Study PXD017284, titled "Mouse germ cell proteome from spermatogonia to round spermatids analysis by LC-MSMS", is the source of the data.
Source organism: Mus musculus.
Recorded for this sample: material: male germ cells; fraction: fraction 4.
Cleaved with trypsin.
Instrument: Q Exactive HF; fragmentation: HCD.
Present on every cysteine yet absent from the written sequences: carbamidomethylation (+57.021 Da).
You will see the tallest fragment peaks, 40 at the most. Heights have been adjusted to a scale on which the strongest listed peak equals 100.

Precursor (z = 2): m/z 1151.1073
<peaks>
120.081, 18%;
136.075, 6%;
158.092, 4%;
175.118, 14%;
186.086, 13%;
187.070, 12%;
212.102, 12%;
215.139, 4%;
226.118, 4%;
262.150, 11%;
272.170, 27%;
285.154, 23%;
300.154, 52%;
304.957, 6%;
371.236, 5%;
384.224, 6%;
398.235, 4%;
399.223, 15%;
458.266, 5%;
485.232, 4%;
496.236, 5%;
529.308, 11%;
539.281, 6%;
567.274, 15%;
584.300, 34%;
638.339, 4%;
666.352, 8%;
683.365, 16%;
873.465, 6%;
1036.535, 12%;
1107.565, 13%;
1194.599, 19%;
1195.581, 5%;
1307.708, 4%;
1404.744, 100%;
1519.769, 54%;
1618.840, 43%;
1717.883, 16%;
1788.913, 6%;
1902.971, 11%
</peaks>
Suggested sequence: DALVNAVVDPLSAYSSAVASVPR
Assignment confidence: probable
Alternatives: nothing close
Modifications: none
Precursor mass error: -0.5 ppm
Backbone bonds with an ion: 18 of 22
Protein: SEC24 homolog B, COPII coat complex component (Sec24b, Q80ZX0)
Position in protein: 1023-1045
Protein's organism: Mus musculus
Precursor neutral mass: 2300.200 Da
Residues whose order the peaks leave open: D1-A2, S15-V18
Assigned peaks: 175.12 (y1), 272.17 (y2), 371.24 (y3), 458.27 (y4), 529.31 (y5), 873.47 (y9), 1036.54 (y10), 1107.57 (y11), 1194.60 (y12), 1307.71 (y13), 1404.74 (y14), 1519.77 (y15), 1618.84 (y16), 1717.88 (y17), 1788.91 (y18), 1902.97 (y19), 187.07 (b2), 300.15 (b3), 399.22 (b4), 584.30 (b6), 683.37 (b7), 158.09 (y1-NH3), 496.24 (b5-NH3), 567.27 (b6-NH3), 666.35 (b7-NH3), 186.09 (NA internal), 285.15 (VNA internal), 384.22 (VNAV internal), 398.24 (ALVN internal), 136.08 (Imm-Y)